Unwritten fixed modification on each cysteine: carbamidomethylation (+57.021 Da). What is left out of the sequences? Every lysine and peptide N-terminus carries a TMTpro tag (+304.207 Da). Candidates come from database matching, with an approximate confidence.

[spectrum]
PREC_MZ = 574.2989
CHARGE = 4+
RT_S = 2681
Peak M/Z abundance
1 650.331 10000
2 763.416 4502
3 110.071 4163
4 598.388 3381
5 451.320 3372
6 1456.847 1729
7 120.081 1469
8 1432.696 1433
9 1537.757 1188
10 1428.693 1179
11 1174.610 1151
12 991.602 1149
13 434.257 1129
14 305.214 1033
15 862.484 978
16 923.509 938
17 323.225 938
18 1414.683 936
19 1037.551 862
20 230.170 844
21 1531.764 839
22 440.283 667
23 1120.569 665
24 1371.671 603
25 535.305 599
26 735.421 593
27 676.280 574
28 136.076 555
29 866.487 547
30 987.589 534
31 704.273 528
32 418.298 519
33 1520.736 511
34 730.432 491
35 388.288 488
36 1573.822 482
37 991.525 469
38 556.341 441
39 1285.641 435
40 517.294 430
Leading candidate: ETDLVEEHNGHMFK
Chance of being right: 99%
PTMs: only the fixed ones
Monoisotopic mass: 2293.1658 Da
Intensity explained: 78%
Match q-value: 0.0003
From protein: Unconventional myosin-IXa (Myo9a, Q9Z1N3)
Species: Rattus norvegicus
Annotated peaks: 110.07 (H immonium); 120.08 (F immonium); 305.21 (cleaved tag); 434.26 (b1); 451.32 (y1); 517.29 (b2-H2O); 535.31 (b2); 598.39 (y2); 650.33 (b3); 735.42 (a4); 763.42 (b4); 862.48 (b5); 866.49 (y4); 923.51 (y5); 991.53 (b6); 1037.55 (y6); 1120.57 (b7); 1174.61 (y7); 1285.64 (y8-H2O); 1371.67 (b9); 1414.68 (y9-H2O); 1428.69 (b10); 1432.70 (y9); 1531.76 (y10)

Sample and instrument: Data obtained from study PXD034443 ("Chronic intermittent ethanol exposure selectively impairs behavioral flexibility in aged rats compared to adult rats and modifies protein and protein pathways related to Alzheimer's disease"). The origin of the sample is Rattus norvegicus. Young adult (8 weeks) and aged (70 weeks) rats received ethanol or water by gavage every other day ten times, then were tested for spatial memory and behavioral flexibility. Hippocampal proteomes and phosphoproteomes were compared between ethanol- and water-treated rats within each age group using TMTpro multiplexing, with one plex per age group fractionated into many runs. Sample details: material: hippocampus; time: young adult (8 weeks old at start); tmt mix: ethanol gavage and water gavage rats; fraction: 15. Proteins were cut into peptides with trypsin. Mass spectrometer used: Q Exactive HF.